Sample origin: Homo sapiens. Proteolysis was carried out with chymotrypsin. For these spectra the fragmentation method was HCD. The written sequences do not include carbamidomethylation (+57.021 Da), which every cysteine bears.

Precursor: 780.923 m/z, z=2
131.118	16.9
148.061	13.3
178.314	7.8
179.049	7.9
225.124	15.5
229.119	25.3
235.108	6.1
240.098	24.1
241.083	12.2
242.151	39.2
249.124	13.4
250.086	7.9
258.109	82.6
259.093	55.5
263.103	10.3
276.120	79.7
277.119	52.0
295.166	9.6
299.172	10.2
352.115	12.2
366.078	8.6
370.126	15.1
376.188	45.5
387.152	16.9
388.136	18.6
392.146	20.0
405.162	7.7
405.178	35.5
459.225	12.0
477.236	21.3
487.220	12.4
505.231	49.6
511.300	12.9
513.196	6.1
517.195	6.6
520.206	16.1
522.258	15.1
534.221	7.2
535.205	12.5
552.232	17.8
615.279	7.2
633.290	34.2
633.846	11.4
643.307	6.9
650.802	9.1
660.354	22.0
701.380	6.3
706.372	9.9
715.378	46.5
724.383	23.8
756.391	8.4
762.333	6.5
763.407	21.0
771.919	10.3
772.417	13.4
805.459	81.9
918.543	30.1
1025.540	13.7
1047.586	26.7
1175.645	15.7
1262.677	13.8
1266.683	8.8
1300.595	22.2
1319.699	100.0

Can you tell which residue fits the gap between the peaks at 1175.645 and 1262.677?
Gap: 87.032 | Match: serine (S) | Residue mass: 87.032

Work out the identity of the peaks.
1319.699 is y11+, 805.459 is y6+, 715.378 is b12++, 242.151 is b2+, 918.543 is y7+, 1047.586 is y8+, 724.383 is y12++, 660.354 is y11++, 1175.645 is y9+, 225.124 is b2-NH3+, 1262.677 is y10+, 772.417 is prec-NH3++, 511.300 is PREK internal, 633.846 is b11++, 771.919 is prec-H2O++, 299.172 is b3+, 706.372 is b12-H2O++, 295.166 is y2+, 1266.683 is b11+, 756.391 is b7+, 643.307 is b6+

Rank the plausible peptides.
1. LQGSQELPREKYL (prob. 99%)

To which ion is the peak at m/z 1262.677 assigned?
m/z 1262.677 corresponds to y10+, i.e. the last 10 residues (SQELPREKYL), charge 1+.

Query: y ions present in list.
y2, y6, y7, y8, y9, y10, y11 and y12.

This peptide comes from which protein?
Immunoglobulin alpha-2 heavy chain (P0DOX2), residues 367 to 379; number of other genes with the same peptide: 2.

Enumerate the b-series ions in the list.
b2, b3, b6, b7, b11 and b12.